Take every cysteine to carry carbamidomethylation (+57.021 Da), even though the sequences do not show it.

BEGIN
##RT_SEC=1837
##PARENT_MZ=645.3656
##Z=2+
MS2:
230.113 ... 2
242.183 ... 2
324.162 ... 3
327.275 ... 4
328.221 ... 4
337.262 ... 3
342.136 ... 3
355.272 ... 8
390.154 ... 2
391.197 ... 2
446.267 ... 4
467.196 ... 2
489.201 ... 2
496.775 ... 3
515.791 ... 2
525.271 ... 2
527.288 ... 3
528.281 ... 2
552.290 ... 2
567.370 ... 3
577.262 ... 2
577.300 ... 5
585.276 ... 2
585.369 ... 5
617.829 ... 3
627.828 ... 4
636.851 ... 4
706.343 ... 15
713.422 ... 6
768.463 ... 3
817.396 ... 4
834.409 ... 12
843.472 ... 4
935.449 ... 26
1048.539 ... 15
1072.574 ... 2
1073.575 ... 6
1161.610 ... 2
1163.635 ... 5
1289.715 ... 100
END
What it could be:
- KLITQEMLDAK (prob. 90%)
Modifications: none | Chemical formula: C56H100N14O18S | Calculated monoisotopic mass: 1288.7061 Da | Precursor error: +8.2 ppm | Bond coverage: 8 of 10 | Specificity: one end was not made by the enzyme | Order taken from the database: L8-D9, A10-K11
Peak labels: 446.267 y4, 577.300 y5 +M, 706.343 y6 +E, 834.409 y7 +Q, 935.449 y8 +T, 1048.539 y9 +I, 1161.610 y10 +L, 242.183 b2 +KL, 355.272 b3 +I, 713.422 b6 +TQE, 1072.574 b9 +MLD, 337.262 b3-H2O, 528.281 b9-NH3(2+), 327.275 a3, 636.851 precursor-NH3(2+), 1289.715 precursor, 489.201 internal EMLD

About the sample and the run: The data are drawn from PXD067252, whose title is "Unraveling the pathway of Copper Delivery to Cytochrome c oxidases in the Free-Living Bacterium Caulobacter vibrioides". Organism: Caulobacter vibrioides NA1000. Sample conditions: strain: NA1000; material: whole cells. The protein sample was treated with trypsin for digestion. Mass spectrometer: timsTOF Pro.